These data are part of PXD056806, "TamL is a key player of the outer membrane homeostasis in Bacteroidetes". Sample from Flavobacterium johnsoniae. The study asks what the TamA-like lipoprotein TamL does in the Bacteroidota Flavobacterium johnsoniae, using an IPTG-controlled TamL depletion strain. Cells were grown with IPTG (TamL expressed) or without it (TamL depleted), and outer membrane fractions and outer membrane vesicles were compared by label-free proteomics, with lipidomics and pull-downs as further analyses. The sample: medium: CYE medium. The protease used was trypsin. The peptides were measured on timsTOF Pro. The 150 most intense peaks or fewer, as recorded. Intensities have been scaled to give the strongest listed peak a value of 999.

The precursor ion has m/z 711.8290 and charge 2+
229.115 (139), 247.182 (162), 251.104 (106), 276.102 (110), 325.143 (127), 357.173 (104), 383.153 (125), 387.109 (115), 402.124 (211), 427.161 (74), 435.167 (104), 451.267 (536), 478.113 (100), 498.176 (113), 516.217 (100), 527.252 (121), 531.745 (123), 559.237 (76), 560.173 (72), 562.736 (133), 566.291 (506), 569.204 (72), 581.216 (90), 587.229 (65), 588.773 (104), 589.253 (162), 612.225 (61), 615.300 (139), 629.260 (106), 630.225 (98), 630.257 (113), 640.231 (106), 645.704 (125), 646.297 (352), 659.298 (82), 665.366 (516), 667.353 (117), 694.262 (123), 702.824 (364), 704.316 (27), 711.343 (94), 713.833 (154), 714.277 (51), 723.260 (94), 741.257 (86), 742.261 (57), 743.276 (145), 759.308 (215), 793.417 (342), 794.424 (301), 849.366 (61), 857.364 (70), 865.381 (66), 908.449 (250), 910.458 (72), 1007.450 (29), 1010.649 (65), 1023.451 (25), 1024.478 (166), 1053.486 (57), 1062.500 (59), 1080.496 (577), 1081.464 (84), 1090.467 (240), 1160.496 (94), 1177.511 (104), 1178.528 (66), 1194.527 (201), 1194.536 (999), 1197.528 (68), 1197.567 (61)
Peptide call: DLNGDDQVDYLR, 0.99
Precursor mass error: +0.8 ppm
Explained intensity: 53%
Backbone bonds with an ion: 7 of 11
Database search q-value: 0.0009
Termini: one end was not made by the enzyme
Peaks accounted for: y(10) 1194.536, y(9) 1080.496, y(3) 451.267, y(5) 665.366, y(4) 566.291, precursor-H2O++ 702.824, y(6) 793.417, y(6) 13C 794.424, y(7) 908.449, internal-NGDD 402.124, y(10)-NH3++ 589.253, b(2) 229.115, b(4)-NH3 383.153, y(9)-H2O++ 531.745, b(5)-NH3 498.176, y(10)-H2O++ 588.773, y(10)-NH3 1177.511, b(6) 630.225, b(7)-NH3 741.257, b(8) 857.364, b(6)-H2O 612.225, y(9)-H2O 1062.500, b(7)-NH3 13C 742.261